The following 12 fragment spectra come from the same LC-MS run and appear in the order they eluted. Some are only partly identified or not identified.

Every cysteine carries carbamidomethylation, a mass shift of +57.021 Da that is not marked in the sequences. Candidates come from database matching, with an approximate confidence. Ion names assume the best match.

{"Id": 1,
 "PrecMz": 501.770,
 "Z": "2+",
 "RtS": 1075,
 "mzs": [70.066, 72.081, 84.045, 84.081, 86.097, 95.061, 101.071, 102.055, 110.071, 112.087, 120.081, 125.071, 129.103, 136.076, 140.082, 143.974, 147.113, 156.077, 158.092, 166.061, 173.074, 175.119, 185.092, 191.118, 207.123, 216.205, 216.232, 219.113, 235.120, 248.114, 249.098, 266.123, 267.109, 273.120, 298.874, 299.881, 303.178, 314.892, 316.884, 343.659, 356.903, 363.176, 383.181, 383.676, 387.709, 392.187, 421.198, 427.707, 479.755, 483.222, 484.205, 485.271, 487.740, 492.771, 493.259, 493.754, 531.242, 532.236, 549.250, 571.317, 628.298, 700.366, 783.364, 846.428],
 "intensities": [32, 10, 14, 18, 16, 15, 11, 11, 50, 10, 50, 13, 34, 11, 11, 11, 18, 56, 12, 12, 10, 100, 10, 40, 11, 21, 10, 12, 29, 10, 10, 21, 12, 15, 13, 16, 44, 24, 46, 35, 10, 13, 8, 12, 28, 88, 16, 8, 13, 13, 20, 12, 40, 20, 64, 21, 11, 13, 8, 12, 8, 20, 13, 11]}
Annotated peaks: 175.119 y1 | 493.259 precursor-NH3++ | 303.178 y2 | 700.366 b6 | 492.771 precursor-H2O++ | 86.097 Imm-L/I | 84.045 Imm-E-H2O | 158.092 y1-NH3 | 571.317 b5 | 846.428 y7 | 101.071 Imm-Q | 102.055 Imm-E | 112.087 Imm-R-NH3
Peptide: RTALEEQR (low)

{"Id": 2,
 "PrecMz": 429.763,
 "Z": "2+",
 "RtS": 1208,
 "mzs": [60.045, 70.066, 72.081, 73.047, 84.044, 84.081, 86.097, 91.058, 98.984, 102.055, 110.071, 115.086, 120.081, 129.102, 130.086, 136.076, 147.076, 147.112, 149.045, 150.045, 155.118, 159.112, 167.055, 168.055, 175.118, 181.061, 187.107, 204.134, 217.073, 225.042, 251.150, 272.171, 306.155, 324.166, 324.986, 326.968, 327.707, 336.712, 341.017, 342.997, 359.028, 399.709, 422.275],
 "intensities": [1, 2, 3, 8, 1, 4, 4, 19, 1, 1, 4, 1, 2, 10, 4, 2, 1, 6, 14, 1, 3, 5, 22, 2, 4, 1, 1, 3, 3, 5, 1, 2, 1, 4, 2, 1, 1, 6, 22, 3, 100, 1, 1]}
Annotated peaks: nothing assigned
Peptide: not identified

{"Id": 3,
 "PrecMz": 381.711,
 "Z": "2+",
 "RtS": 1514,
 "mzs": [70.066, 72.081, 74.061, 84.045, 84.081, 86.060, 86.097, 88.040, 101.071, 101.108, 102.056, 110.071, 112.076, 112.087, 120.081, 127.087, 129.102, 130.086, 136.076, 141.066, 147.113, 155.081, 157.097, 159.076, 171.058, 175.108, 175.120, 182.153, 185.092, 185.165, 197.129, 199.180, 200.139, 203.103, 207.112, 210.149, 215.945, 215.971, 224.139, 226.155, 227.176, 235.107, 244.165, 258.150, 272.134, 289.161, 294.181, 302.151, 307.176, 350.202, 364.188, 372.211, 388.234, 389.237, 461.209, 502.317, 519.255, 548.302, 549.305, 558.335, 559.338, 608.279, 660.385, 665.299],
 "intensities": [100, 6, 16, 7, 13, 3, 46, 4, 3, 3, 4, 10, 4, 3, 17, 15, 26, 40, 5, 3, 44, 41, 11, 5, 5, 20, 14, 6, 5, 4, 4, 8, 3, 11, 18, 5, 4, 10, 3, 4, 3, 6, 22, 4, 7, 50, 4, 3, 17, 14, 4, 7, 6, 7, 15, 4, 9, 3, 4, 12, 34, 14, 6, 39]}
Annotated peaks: nothing assigned
Peptide: unidentified

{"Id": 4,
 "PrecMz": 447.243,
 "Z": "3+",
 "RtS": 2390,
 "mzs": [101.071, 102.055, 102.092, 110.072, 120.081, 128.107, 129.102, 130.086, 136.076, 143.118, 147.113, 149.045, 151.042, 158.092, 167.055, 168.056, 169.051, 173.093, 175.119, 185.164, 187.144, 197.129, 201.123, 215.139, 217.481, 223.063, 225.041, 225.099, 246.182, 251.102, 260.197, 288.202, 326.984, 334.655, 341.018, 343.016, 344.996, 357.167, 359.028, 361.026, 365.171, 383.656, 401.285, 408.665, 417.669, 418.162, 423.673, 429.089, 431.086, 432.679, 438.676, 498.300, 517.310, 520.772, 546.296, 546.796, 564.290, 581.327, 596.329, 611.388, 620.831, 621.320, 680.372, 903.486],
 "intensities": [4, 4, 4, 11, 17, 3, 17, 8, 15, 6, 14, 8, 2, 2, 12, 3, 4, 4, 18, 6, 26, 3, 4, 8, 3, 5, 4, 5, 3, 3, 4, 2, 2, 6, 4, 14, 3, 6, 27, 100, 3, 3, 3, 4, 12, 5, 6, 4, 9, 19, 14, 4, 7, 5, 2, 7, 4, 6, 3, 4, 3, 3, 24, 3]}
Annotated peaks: 187.144 y3++ | 129.102 y1-H2O | 147.113 y1 | 110.072 Imm-H | 130.086 y1-NH3 | 185.164 a2 | 520.772 y9++ | 564.290 y10++ | 101.071 Imm-Q | 260.197 y2 | 903.486 y8 | 620.831 y11++
Peptide: VLSHQDDTALLK (fairly high)
Backbone bonds with an ion: 7 of 11 | Species: Mus musculus

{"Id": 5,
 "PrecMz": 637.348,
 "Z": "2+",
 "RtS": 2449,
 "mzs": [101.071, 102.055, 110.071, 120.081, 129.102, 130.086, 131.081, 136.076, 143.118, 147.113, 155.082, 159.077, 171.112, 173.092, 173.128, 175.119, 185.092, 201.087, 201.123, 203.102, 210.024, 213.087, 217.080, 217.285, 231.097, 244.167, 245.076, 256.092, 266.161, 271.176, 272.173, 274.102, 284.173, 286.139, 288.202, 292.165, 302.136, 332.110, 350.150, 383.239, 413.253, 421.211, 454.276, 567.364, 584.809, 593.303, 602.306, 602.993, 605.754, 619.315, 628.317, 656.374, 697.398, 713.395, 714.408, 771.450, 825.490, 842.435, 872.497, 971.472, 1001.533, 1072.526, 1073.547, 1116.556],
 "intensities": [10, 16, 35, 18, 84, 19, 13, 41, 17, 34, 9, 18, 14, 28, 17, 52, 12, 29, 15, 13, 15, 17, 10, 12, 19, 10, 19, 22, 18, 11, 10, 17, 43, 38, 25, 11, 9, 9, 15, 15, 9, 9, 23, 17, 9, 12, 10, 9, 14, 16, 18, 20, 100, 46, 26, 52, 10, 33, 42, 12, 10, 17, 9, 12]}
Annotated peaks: 697.398 y6 | 175.119 y1 | 136.076 Imm-Y | 286.139 b3 | 143.118 a2 | 171.112 b2 | 292.165 y5-NH3++ | 101.071 Imm-Q | 272.173 y2 | 825.490 y7 | 413.253 y7++
Peptide: GLDYKPIQSPR (medium)

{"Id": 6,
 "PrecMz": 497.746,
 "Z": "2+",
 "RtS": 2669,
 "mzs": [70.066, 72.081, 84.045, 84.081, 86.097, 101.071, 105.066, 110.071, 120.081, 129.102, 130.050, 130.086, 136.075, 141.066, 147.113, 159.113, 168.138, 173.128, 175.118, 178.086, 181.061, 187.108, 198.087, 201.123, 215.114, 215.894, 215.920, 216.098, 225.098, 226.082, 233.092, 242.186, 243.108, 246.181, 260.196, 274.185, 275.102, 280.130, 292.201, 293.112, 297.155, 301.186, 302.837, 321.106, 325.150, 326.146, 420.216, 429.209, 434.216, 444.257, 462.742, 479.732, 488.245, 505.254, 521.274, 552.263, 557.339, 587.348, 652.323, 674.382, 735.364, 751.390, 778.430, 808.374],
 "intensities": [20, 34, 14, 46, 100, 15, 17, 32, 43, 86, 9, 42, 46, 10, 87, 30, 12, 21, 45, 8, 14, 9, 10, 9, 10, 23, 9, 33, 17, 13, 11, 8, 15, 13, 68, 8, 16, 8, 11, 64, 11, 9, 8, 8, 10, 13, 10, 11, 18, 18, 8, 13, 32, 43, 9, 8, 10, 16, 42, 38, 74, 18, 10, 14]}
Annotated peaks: nothing assigned
Peptide: unidentified

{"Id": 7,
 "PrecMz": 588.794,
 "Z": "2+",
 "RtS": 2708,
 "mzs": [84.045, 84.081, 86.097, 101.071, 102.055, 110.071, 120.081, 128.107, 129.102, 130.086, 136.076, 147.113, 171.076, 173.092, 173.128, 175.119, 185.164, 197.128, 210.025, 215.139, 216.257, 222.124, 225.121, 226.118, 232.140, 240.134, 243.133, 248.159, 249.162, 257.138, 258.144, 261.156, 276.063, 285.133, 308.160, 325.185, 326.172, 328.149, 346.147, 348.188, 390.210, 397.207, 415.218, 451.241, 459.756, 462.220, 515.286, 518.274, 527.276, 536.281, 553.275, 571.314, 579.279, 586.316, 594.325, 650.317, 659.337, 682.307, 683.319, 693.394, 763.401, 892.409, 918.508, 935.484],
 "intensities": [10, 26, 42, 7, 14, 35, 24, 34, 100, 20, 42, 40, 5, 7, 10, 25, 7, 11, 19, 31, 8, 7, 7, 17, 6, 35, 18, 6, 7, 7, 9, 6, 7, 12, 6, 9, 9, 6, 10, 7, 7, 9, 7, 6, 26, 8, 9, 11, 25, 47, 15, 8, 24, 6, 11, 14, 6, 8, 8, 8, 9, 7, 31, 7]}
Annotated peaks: nothing assigned
Peptide: unknown

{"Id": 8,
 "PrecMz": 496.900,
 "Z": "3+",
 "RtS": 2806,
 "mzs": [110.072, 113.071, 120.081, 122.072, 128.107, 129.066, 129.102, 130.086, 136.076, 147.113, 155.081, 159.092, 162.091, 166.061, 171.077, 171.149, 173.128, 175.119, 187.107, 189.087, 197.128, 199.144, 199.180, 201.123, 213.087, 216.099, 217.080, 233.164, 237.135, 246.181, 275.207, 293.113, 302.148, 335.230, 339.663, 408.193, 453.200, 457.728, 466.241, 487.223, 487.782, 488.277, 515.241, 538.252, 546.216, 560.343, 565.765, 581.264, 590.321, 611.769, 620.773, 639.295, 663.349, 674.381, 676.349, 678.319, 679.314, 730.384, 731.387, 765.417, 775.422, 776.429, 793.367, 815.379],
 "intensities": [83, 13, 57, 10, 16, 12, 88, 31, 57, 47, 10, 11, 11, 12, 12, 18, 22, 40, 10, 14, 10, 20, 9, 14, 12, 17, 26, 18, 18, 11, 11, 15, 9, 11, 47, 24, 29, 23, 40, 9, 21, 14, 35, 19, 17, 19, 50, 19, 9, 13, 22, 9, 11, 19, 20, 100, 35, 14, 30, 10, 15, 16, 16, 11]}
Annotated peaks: nothing assigned
Peptide: no confident match

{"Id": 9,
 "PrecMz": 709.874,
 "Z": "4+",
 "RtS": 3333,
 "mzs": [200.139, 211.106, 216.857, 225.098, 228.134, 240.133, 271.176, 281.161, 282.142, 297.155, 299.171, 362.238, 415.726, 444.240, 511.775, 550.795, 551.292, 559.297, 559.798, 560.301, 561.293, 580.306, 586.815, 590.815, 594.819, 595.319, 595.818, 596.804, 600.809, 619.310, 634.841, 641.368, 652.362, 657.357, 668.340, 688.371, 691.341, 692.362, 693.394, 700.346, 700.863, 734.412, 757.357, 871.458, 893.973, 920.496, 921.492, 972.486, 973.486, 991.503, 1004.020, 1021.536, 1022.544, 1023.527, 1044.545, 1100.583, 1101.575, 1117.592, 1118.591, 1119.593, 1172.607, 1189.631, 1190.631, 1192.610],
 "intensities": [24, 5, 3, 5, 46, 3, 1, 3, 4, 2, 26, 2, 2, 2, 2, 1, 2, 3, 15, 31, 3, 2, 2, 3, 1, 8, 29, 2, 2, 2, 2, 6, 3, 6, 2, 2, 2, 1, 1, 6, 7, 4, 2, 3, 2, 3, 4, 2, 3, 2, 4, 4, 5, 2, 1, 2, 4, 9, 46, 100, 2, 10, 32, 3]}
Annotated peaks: 657.357 y6-NH3 | 641.368 y12++ | 225.098 b2 | 1004.020 y19++ | 734.412 y14++ | 561.293 b10++ | 973.486 b18-NH3++ | 871.458 y24+++ | 444.240 b8++ | 893.973 y17++ | 580.306 b5 | 415.726 b7++ | 1023.527 b19-H2O++ | 693.394 b6
Peptide: SHIEIIHGYATFADGPRPTVEVNGKK (fairly high)
Backbone bonds with an ion: 9 of 25 | Species: Mus musculus

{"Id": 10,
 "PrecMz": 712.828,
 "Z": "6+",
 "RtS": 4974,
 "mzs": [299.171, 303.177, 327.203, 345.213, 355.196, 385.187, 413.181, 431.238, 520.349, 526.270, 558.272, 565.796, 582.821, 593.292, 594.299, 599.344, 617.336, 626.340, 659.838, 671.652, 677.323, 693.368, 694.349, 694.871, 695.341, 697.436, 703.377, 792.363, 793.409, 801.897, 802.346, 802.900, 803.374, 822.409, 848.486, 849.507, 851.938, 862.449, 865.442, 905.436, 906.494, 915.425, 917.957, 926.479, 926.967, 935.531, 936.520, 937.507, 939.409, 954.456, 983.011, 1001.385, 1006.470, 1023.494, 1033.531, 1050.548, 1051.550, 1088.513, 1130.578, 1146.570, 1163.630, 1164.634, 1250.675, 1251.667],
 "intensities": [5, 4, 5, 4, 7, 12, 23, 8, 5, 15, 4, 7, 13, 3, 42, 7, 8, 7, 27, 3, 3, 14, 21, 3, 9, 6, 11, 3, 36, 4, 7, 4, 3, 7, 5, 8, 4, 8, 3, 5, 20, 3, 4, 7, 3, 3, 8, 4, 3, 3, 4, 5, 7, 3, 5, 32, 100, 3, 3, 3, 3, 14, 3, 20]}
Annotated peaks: 594.299 y4 | 693.368 y5 | 431.238 y3 | 802.346 b7 | 822.409 y6 | 1006.470 y8-NH3 | 299.171 b3 | 558.272 b5 | 303.177 y2 | 915.425 b8 | 1023.494 y8
Peptide: AQVCVEDISDILEDHAQHHFHPYIAYCSNEVYQQR (fairly high)
Backbone bonds with an ion: 10 of 34 | Species: Mus musculus

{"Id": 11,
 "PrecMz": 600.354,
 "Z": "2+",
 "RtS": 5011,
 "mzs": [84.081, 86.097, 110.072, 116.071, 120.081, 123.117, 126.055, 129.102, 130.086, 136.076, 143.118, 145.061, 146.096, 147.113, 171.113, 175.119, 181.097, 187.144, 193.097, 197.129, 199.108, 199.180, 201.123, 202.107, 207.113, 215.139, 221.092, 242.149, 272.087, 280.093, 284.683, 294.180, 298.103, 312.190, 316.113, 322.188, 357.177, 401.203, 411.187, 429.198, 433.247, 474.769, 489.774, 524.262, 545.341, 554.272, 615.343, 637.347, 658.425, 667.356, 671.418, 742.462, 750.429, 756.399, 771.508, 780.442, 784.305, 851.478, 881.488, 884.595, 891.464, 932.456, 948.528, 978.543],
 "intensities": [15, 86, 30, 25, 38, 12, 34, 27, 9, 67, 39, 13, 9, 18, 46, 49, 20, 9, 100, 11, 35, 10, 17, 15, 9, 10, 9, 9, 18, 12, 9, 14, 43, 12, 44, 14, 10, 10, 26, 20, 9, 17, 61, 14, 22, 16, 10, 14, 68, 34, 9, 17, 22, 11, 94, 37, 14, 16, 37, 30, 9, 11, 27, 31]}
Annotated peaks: 771.508 y7 | 86.097 Imm-L/I | 658.425 y6 | 129.102 y1-H2O | 411.187 b4-H2O | 429.198 b4 | 147.113 y1 | 201.123 a2 | 84.081 Imm-K-NH3 | 524.262 b5-H2O | 401.203 a4 | 130.086 y1-NH3
Peptide: DLEALAKKSPK (very low)

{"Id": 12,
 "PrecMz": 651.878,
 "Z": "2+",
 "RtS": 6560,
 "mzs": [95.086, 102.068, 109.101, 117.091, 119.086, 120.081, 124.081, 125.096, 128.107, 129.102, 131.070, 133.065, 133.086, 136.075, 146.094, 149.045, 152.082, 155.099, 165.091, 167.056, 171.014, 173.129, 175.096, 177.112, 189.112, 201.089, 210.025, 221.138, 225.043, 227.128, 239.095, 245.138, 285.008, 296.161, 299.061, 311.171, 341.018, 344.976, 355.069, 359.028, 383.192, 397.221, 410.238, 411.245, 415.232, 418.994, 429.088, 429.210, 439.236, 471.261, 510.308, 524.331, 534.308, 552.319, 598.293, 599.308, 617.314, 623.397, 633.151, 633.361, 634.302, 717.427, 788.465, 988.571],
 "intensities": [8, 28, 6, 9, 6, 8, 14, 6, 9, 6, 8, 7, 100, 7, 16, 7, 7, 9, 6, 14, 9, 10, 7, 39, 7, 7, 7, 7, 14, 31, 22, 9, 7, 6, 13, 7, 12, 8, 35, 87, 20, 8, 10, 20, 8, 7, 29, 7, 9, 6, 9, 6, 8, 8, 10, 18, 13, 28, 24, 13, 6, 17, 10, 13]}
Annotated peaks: nothing assigned
Peptide: no reliable match

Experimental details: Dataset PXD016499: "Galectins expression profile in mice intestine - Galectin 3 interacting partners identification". Sample source (organism): Mus musculus. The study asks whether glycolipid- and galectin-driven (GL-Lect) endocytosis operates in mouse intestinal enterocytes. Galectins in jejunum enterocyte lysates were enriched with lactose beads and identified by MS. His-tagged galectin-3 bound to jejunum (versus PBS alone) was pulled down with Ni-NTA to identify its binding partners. The sample: strain: C57BL/6; material: jejunum enterocytes. The proteins had been digested by trypsin. The fragmentation method was HCD.